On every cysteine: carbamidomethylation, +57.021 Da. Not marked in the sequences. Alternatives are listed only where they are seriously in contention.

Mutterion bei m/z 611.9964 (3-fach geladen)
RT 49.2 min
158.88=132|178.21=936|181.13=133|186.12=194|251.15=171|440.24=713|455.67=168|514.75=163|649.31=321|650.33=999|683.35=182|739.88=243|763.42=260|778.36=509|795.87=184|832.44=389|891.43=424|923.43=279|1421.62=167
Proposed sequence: GLGKLHSLHLEGSCLGR (high, 90%)
Precursor mass error: -0.3 ppm
Share of listed intensity explained: 34%
Cleavages seen: 7 of 16
Order not shown by the fragments: G1-L2, G3-K4, H6-L8, G12-R17
Explained peaks:
m/z 649.31: y6
m/z 778.36: y7
m/z 891.43: y8
m/z 514.75: y9^2+
m/z 683.35: y12^2+
m/z 739.88: y13^2+
m/z 832.44: y15^2+

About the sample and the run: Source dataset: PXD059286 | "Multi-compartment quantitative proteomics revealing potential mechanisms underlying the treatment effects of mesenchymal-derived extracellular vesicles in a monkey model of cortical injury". The sample material stems from Macaca mulatta. Digestion was done with trypsin. MS/MS on Orbitrap Fusion Lumos, fragmentation by HCD.